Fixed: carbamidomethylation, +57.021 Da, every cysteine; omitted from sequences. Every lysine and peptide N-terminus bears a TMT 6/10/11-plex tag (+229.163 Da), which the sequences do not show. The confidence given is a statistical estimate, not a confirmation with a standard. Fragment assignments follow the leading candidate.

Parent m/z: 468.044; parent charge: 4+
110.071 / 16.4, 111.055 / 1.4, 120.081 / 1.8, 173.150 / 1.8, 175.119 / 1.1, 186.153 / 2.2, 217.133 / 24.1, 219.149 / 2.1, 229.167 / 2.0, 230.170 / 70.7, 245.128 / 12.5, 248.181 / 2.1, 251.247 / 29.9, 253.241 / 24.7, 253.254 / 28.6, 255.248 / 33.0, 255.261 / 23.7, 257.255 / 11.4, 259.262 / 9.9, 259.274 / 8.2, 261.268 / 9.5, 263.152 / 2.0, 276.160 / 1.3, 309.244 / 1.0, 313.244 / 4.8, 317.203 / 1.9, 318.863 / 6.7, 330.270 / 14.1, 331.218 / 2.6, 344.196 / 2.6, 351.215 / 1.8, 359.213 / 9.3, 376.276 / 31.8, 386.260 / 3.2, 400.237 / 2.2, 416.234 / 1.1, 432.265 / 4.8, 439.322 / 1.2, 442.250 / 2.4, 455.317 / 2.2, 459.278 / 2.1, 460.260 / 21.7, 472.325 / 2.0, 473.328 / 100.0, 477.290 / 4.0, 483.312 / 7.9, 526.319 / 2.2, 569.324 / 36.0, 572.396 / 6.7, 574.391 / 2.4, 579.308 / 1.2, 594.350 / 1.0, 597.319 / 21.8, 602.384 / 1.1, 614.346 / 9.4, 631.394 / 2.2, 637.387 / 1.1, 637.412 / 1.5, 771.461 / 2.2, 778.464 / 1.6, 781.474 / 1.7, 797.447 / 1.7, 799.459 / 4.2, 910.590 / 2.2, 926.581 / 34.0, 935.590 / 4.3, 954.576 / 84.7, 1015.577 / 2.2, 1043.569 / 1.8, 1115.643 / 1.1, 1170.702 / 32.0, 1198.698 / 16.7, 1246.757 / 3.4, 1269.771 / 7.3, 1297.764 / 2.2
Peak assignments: immonium H = 110.071; immonium F = 120.081; internal PF-28 = 217.133; whole tag = 230.170; internal PF = 245.128; b4(3+) = 318.863; a1 = 331.218; internal PFV = 344.196; b5(3+) = 351.215; b1 = 359.213; y1 = 376.276; b6(3+) = 400.237; a2 = 432.265; b2-18 = 442.250; y2-18 = 455.317; b2 = 460.260; y2 = 473.328; b5(2+) = 526.319; a3 = 569.324; y3 = 572.396; b3-18 = 579.308; b3 = 597.319; internal KPF = 602.384; a4 = 926.581; b4 = 954.576; a6 = 1170.702; b6 = 1198.698; a7 = 1269.771; b7 = 1297.764
Suggested sequence: ETHKPFVVPK
Estimated probability: 0.99
Alternatives: none in contention
PTMs: only the fixed ones
Molecular formula: C80[13C]12H148N17[15N]3O20
Share of listed intensity explained: 66%
Neutral mass: 1868.147 Da
Stretches of unproven order: none

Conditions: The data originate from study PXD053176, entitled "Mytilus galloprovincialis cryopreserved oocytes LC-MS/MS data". The sample was taken from Mytilus galloprovincialis. The protease here was trypsin. The data come from LTQ Orbitrap Elite.